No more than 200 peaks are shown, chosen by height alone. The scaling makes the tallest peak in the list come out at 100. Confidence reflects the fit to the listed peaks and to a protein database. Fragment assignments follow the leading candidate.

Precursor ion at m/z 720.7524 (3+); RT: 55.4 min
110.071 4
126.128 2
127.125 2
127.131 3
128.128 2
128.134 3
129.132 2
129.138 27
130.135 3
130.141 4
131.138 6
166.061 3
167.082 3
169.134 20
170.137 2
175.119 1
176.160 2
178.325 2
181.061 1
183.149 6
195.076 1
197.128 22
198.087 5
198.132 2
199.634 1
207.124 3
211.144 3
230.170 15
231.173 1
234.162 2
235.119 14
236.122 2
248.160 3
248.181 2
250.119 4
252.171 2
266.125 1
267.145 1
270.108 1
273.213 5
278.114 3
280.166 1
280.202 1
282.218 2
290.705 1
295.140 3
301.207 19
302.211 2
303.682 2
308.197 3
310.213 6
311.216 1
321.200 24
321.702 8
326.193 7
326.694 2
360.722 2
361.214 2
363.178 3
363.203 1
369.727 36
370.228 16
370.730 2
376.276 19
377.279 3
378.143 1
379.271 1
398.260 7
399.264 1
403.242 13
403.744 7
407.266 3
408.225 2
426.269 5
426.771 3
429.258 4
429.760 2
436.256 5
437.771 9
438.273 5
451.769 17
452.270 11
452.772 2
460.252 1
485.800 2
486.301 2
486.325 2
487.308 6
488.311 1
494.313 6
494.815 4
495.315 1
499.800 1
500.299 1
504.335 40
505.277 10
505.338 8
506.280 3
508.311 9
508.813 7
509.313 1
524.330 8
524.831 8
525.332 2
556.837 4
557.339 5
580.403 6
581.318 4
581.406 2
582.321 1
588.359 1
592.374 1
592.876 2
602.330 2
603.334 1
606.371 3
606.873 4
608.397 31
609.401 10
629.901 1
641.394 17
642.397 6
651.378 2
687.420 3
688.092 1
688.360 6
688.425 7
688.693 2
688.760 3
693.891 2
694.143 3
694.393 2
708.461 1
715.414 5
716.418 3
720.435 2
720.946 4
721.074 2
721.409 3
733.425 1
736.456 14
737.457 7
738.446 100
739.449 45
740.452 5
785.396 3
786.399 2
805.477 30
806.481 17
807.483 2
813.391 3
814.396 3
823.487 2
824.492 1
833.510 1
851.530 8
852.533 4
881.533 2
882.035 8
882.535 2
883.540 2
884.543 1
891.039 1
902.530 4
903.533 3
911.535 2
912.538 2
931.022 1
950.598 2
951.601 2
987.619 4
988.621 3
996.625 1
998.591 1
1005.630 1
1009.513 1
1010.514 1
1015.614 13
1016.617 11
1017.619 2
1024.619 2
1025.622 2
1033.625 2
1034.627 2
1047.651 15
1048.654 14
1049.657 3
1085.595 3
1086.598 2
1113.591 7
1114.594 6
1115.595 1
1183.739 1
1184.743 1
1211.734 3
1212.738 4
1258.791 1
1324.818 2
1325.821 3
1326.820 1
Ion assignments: 110.07 is imm. H; 126.13 is reporter ion; 127.13 is reporter ion; 127.13 is reporter ion; 128.13 is reporter ion; 128.13 is reporter ion; 129.13 is reporter ion; 129.14 is reporter ion; 130.14 is reporter ion; 130.14 is reporter ion; 131.14 is reporter ion; 169.13 is int(PV-CO); 170.14 is int(PV-CO) isotope; 183.15 is int(PI-CO); 197.13 is int(PV); 198.13 is int(PV) isotope; 207.12 is int(PH-CO); 211.14 is int(PI); 230.17 is intact tag; 231.17 is intact tag isotope; 235.12 is int(PH); 236.12 is int(PH) isotope; 266.13 is int(HQ); 273.21 is a1; 301.21 is b1; 302.21 is b1 isotope; 308.20 is int(PPI); 310.21 is int(LPV); 311.22 is int(LPV) isotope; 321.20 is y3++; 321.70 is y3++ isotope; 361.21 is y4-NH3++; 363.18 is int(PHQ); 369.73 is y4++; 370.23 is y4++ isotope; 370.73 is y4++ 2nd isotope; 376.28 is y1; 377.28 is y1 isotope; 378.14 is int(S[+79.9663]PL); 398.26 is b2; 399.26 is b2 isotope; 407.27 is int(PLPV); 426.27 is y5++; 426.77 is y5++ isotope; 436.26 is int(PPIQ); 486.33 is y2-H2O; 487.31 is y2-NH3; 488.31 is y2-NH3 isotope; 504.34 is y2; 505.34 is y2 isotope; 524.33 is y7++; 524.83 is y7++ isotope; 525.33 is y7++ 2nd isotope; 580.40 is a4; 581.41 is a4 isotope; 608.40 is b4; 609.40 is b4 isotope; 641.39 is y3; 642.40 is y3 isotope; 688.09 is prec-H3PO4+++; 708.46 is a5; 720.44 is y4-H2O; 736.46 is b5; 737.46 is b5 isotope; 738.45 is y4; 739.45 is y4 isotope; 740.45 is y4 2nd isotope; 805.48 is b6-H3PO4; 806.48 is b6-H3PO4 isotope; 807.48 is b6-H3PO4 2nd isotope; 851.53 is y5; 852.53 is y5 isotope; 881.53 is y14-H3PO4++; 902.53 is b7-H3PO4; 903.53 is b7-H3PO4 isotope; 950.60 is y6; 951.60 is y6 isotope; 1015.61 is b8-H3PO4; 1016.62 is b8-H3PO4 isotope; 1017.62 is b8-H3PO4 2nd isotope; 1047.65 is y7; 1048.65 is y7 isotope; 1049.66 is y7 2nd isotope; 1085.60 is a8; 1086.60 is a8 isotope; 1113.59 is b8; 1114.59 is b8 isotope; 1115.60 is b8 2nd isotope; 1211.73 is b10-H3PO4; 1212.74 is b10-H3PO4 isotope; 1324.82 is b11-H3PO4
Best candidate: [+229.1629]-APPIQS[+79.9663]PLPVIPHQK[+229.1629]
Match probability: 99%
Calculated mass: 2159.2274 Da
Precursor mass error: +3.7 ppm
Bonds covered: 11 of 14
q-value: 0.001
Residues the ladder does not order: P3-I4, S6-L8

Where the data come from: Sample: Mus musculus. Recorded for this sample: strain: C57BL/6J; material: quadriceps muscle; extract: TiO2 phosphopeptide enrichment (acetyl-lysine flow-through); sex: male; mixed groups: young, aged, aged + Corylin, pooled reference. The enzyme used for digestion was trypsin. MS used: Orbitrap Fusion Lumos.